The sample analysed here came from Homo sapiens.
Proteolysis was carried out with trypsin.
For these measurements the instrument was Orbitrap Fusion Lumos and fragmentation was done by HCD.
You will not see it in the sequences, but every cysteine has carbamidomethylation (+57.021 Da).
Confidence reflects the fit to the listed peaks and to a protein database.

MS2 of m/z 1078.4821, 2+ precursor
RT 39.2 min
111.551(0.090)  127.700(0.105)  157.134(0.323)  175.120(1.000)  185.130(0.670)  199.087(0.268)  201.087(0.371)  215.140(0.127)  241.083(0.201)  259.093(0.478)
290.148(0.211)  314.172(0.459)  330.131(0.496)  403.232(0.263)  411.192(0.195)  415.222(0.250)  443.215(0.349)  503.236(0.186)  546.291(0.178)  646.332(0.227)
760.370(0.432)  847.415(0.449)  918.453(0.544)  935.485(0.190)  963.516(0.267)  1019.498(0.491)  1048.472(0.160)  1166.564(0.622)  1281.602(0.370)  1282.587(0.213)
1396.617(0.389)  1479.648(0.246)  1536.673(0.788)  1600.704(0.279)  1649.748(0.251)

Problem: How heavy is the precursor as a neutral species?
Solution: It comes to 2154.950 Da, via (m/z − 1.00728) × 2.

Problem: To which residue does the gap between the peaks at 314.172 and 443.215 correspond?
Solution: The residue matching the gap of 129.043 is glutamate (E), residue mass 129.043.

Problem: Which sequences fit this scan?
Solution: IAEELGM[Oxidation]DDFTASNGWLDR
Reliability: 99%
Alternative assignments: none

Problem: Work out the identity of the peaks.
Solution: a2 at 157.134, y1 at 175.120, b2 at 185.130, int(AE) at 201.087, int(EE-H2O) at 241.083, int(EE) at 259.093, y2 at 290.148, b3 at 314.172, int(AEE) at 330.131, y3 at 403.232, a4 at 415.222, b4 at 443.215, y5 at 646.332, y6 at 760.370, y7 at 847.415, y8 at 918.453, y9 at 1019.498, y10 at 1166.564, y11 at 1281.602, b13 at 1396.617, y14-CH4SO at 1536.673

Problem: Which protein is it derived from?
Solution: Major centromere autoantigen B (CENPB, P07199), residues 107 to 125.

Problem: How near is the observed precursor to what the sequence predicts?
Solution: Compared with the calculated m/z (1078.4837), the error amounts to -1.5 ppm.